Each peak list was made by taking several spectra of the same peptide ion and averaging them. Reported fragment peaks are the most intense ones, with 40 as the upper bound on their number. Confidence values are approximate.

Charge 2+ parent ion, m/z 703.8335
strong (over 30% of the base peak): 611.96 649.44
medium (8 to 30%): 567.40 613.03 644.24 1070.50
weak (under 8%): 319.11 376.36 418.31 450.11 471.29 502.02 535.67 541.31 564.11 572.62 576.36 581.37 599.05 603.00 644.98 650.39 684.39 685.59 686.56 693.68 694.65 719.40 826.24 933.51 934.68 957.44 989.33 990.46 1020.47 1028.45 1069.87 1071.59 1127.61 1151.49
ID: [iTRAQ8plex]-IYDTC[Carbamidomethyl]IGC[Carbamidomethyl]T
Match confidence: 0.90
Modifications: an iTRAQ 8-plex tag on the N-terminus, carbamidomethylation on C5 and carbamidomethylation on C8 | Monoisotopic mass: 1405.6524 Da | Explained intensity: 16% | Order taken from the database: D3-C5, C8-T9
Identified fragments: y3-H2O = 319.11; b1 = 418.31; y4 = 450.11; b2 = 581.37; y7 = 826.24; b5 = 957.44; y8 = 989.33; y8 13C = 990.46; b6 = 1070.50; b6 13C = 1071.59; b7 = 1127.61

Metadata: Sample species: Arabidopsis thaliana. Which fragmentation method? CID. The fragment scans are low resolution (about ±0.5 m/z).